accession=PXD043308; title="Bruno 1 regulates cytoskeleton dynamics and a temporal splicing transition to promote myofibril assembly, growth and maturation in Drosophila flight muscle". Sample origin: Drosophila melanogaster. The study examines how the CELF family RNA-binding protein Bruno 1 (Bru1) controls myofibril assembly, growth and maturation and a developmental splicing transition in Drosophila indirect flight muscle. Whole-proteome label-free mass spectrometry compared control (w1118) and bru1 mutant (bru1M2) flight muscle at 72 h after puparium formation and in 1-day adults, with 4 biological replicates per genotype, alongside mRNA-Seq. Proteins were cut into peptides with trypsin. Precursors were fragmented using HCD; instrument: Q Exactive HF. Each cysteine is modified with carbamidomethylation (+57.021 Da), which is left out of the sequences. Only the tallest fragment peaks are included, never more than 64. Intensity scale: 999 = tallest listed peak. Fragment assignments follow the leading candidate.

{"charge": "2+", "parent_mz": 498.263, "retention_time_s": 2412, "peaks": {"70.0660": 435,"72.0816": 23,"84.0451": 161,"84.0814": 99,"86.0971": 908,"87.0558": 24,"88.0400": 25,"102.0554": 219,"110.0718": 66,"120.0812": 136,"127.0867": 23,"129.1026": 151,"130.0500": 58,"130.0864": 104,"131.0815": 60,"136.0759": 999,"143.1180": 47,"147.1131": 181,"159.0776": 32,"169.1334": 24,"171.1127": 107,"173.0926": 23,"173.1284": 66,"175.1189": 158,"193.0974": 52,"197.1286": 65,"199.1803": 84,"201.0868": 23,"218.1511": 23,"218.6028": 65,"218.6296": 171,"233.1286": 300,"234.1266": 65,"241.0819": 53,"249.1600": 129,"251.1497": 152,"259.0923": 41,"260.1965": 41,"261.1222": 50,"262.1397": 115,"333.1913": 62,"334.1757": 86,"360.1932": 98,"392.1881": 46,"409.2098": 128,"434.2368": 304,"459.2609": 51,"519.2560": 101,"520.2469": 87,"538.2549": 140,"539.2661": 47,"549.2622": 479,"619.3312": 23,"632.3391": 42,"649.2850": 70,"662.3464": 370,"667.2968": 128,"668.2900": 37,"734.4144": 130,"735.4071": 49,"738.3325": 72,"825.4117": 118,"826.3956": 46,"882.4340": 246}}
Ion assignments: 86.0971 [imm(L/I)], 88.0400 [imm(D)], 136.0759 [imm(Y)], 143.1180 [a2], 171.1127 [b2], 173.0926 [internal-TA], 175.1189 [y1], 334.1757 [b3], 434.2368 [y4], 549.2622 [y5], 662.3464 [y6], 825.4117 [y7], 882.4340 [y8]
Match: LGYLDSTAR (very high)
Modifications: none | Elemental formula: C43H70N12O15 | Theoretical neutral mass: 994.5084 Da | Intensity explained: 45% | Bonds covered: 6 of 8 | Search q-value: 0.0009 | Source protein: Terribly reduced optic lobes, isoform BD (trol, A0ACD4DAU3) | Residues: 1844-1852 | Neutral mass: 994.511 Da